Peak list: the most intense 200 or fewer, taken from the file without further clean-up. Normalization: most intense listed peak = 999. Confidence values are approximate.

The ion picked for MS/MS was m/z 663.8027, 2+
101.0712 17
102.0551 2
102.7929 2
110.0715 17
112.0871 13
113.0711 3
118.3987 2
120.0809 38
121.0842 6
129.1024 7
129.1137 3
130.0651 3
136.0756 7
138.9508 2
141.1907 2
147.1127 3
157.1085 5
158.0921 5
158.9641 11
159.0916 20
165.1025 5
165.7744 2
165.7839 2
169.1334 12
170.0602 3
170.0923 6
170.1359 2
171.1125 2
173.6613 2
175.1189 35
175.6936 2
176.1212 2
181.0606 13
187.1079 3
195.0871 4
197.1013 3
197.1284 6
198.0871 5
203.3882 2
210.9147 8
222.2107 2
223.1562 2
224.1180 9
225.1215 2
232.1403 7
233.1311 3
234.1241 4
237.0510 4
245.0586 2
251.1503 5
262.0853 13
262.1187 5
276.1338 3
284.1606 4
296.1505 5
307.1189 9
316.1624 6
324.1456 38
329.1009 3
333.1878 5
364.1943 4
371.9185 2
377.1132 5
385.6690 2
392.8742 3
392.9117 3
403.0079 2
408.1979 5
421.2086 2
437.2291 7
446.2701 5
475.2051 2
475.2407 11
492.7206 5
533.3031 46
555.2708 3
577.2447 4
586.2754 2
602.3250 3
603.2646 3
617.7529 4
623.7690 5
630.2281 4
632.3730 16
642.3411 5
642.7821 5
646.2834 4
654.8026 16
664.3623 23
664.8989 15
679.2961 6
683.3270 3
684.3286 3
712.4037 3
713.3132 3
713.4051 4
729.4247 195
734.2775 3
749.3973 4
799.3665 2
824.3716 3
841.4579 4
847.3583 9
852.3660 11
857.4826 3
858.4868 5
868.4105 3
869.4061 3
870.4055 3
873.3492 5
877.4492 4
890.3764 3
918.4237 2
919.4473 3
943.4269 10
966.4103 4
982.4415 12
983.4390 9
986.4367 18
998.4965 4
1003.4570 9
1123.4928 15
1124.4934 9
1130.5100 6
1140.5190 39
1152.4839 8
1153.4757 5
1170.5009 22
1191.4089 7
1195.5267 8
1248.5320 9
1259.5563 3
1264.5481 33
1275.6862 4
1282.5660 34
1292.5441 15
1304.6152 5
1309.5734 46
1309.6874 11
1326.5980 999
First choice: WHLYTEGWGR with a sodium ion in place of a proton (+21.982 Da) (unlocalised)
Conf.: about even, 40%
Precursor neutral mass: 1325.591 Da
Ions assigned: 1326.5980 is parent, 1140.5190 is y9, 324.1456 is b2, 175.1189 is y1, 159.0916 is immonium W, 986.4367 is y8-NH3, 110.0715 is immonium H, 654.8026 is parent-H2O^2, 1123.4928 is y9-NH3, 112.0871 is immonium R-NH3, 852.3660 is b6, 475.2407 is y4, 1124.4934 is a9, 1003.4570 is y8, 1152.4839 is b9, 232.1403 is y2, 136.0756 is immonium Y, 437.2291 is b3, 158.0921 is y1-NH3, 296.1505 is a2, 873.3492 is y7-NH3, 157.1085 is y1-H2O, 890.3764 is y7, 824.3716 is a6, 683.3270 is b5-H2O, 129.1137 is immonium R, 176.1212 is y1+i

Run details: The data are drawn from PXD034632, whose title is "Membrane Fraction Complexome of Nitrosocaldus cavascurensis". Sample: Candidatus Nitrosocaldus cavascurensis. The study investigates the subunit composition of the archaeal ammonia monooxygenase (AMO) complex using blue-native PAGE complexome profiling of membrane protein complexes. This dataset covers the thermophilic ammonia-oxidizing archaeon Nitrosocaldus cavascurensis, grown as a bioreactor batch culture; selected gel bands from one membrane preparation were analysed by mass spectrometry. Conditions of this sample: material: cell membrane fraction; medium: freshwater medium with 1 mM ammonium chloride and 1 mM pyruvate; setting: bioreactor batch culture at 68 °C, pH 7.0; extract: n-dodecyl-beta-D-maltoside solubilized membrane proteins, blue-native PAGE gel bands. Protein digestion was performed with trypsin. Spectra were acquired on Q Exactive HF. These are deconvoluted peaks, so an ion of higher charge, the precursor included, can appear at its 1+ m/z.